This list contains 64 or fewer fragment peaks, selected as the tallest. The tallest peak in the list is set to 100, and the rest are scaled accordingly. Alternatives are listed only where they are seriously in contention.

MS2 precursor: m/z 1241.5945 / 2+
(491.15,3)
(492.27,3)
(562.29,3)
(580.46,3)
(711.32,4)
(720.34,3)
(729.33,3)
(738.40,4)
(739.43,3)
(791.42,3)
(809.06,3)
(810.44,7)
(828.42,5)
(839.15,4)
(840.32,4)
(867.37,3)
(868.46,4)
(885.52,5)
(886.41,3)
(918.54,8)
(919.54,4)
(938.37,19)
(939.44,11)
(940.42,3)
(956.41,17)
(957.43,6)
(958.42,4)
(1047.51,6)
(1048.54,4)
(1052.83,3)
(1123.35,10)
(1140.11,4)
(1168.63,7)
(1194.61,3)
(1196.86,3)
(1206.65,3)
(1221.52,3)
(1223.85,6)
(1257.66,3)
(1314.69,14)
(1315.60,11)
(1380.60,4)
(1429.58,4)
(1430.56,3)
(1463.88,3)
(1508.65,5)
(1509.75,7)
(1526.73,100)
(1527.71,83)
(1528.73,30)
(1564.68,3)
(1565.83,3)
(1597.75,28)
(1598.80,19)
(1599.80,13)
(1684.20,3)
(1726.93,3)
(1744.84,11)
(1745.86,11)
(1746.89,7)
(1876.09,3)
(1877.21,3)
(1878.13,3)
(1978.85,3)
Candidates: {"FMVQTMFAPDGPIESQEQLWK": "99%"}
Monoisotopic mass: 2481.1709 Da
Share of listed intensity explained: 68%
Observed mass: 2481.174 Da
Residues the ladder does not order: F1-M6, P9-D10, P12-I13, S15-K21
Peak annotations:
(491.15,3) ?
(492.27,3) ?
(562.29,3) ?
(580.46,3) ?
(711.32,4) ?
(720.34,3) b6-H2O
(729.33,3) ?
(738.40,4) b6
(739.43,3) ?
(791.42,3) ?
(809.06,3) ?
(810.44,7) ?
(828.42,5) ?
(839.15,4) ?
(840.32,4) ?
(867.37,3) b7-H2O
(868.46,4) b7-NH3
(885.52,5) b7
(886.41,3) b7 iso1
(918.54,8) y7
(919.54,4) y7 iso1
(938.37,19) b8-H2O or y16(2+)
(939.44,11) ?
(940.42,3) ?
(956.41,17) b8
(957.43,6) b8 iso1
(958.42,4) ?
(1047.51,6) y8
(1048.54,4) y8 iso1
(1052.83,3) ?
(1123.35,10) ?
(1140.11,4) ?
(1168.63,7) ?
(1194.61,3) ?
(1196.86,3) ?
(1206.65,3) ?
(1221.52,3) ?
(1223.85,6) ?
(1257.66,3) y10
(1314.69,14) y11
(1315.60,11) y11 iso1
(1380.60,4) ?
(1429.58,4) ?
(1430.56,3) ?
(1463.88,3) ?
(1508.65,5) y13-H2O
(1509.75,7) y13-NH3
(1526.73,100) y13
(1527.71,83) y13 iso1
(1528.73,30) ?
(1564.68,3) b14
(1565.83,3) b14 iso1
(1597.75,28) y14
(1598.80,19) y14 iso1
(1599.80,13) ?
(1684.20,3) ?
(1726.93,3) y15-H2O
(1744.84,11) y15
(1745.86,11) y15 iso1
(1746.89,7) ?
(1876.09,3) ?
(1877.21,3) ?
(1878.13,3) ?
(1978.85,3) ?

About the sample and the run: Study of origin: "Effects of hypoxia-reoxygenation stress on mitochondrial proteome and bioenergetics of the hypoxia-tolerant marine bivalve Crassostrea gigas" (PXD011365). This sample is of Magallana gigas origin. Conditions of this sample: material: gill mitochondria; extract: phosphoprotein-enriched mitochondrial proteins. Cleaved with trypsin. Expect fragment mass errors of up to 0.5 m/z.